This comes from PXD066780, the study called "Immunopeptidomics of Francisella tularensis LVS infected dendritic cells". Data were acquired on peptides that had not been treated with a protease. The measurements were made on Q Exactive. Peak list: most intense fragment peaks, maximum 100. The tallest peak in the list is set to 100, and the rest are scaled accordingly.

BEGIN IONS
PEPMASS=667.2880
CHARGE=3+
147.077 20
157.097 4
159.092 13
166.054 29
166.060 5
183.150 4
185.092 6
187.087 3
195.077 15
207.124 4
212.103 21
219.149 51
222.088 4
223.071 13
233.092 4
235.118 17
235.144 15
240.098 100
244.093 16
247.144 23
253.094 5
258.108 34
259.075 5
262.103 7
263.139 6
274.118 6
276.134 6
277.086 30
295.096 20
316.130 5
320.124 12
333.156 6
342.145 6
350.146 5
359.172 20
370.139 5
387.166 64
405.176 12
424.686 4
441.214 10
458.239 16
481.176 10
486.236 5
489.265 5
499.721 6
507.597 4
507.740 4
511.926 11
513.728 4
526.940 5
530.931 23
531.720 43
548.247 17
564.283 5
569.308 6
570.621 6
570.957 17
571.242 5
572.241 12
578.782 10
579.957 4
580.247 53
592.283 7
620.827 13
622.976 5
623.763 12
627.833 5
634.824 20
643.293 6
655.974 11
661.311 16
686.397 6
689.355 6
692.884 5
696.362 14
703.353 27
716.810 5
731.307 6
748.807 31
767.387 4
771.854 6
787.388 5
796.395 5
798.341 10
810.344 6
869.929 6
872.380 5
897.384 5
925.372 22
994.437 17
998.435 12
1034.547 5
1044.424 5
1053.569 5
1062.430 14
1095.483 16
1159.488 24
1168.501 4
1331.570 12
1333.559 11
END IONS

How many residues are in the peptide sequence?
Its length is 16 residues.

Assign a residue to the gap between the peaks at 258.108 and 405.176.
Taking the difference yields 147.068, in agreement with phenylalanine (F), residue mass 147.068.

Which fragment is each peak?
166.054 is y1 +M(ox), 295.096 is y2 +E, 481.176 is y3 +W, 810.344 is y6 +NKS, 925.372 is y7 +D, 1062.430 is y8 +H, 531.720 is y8(2+), 1159.488 is y9 +P, 580.247 is y9(2+), 623.763 is y10(2+) +S, 1333.559 is y11 +S, 748.807 is y12(2+) +Y, 798.341 is y13(2+) +V, 258.108 is b2 +EQ, 405.176 is b3 +F, 277.086 is y2-H2O, 998.435 is y8-CH4SO, 1044.424 is y8-H2O, 499.721 is y8-CH4SO(2+), 1095.483 is y9-CH4SO, 548.247 is y9-CH4SO(2+), 571.242 is y9-H2O(2+), 716.810 is y12-CH4SO(2+), 240.098 is b2-H2O, 387.166 is b3-H2O, 486.236 is b4-H2O, 157.097 is int. SP-CO, 185.092 is int. SP, 207.124 is int. PH-CO, 219.149 is int. FV-CO, 235.118 is int. PH, 235.144 is int. VY-CO, 247.144 is int. FV, 253.094 is int. HD, 263.139 is int. VY, 274.118 is int. SW, 276.134 is int. QF, 316.130 is int. WE, 350.146 is int. PHD, 592.283 is int. PHDNK, 159.092 is immonium W

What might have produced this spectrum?
EQFVYSSPHDNKSWEM(ox)
Reliability: confident, 99%

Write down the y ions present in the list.
y1, y2, y3, y6, y7, y8, y9, y10, y11, y12 and y13.